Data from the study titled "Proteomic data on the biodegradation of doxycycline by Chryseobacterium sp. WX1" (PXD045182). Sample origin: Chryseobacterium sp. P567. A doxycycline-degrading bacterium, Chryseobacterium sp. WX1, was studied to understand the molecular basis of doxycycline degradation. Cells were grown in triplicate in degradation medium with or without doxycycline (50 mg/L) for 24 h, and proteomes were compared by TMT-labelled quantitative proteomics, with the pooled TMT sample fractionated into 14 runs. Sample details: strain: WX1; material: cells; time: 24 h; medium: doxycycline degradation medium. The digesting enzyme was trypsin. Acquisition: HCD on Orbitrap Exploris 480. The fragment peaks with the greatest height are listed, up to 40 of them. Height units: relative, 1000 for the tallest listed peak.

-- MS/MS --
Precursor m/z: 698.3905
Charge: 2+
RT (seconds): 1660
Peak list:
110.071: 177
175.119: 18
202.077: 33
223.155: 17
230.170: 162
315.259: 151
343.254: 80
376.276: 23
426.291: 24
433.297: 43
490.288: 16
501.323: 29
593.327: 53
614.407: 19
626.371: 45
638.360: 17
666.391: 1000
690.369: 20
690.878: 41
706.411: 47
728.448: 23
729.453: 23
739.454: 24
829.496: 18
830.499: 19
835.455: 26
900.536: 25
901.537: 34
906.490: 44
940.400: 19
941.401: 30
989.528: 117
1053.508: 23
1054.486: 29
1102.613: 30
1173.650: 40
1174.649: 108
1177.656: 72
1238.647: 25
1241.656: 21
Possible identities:
- [TMT6plex]-IM[Oxidation]AELC[Carbamidomethyl]GK[TMT6plex] (near certain)
Chemical formula: C54[13C]8H108N12[15N]2O17S2
Calculated mass: 1394.7667 Da
Explained intensity: 68%
Backbone bonds with an ion: 7 of 7
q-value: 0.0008
Neutral mass: 1394.766 Da
Residues the ladder does not order: none
Assignments:
mz,ion
666.391,parent-CH4SO²⁺
230.170,tag ion
315.259,a1
989.528,y7-CH4SO
343.254,b1
593.327,y3
706.411,y4
626.371,b4-CH4SO
906.490,y6
433.297,y2
835.455,y5
426.291,b2-CH4SO
739.454,b5-CH4SO
376.276,y1
690.369,b4
490.288,b2
Looks chimeric with: [TMT6plex]-GITINTAHIEYETENR/3 at m/z 697.36, with y1 175.119, b3 501.323, b4 614.407, b5 728.448, b6 829.496, b7 900.536, y7 940.400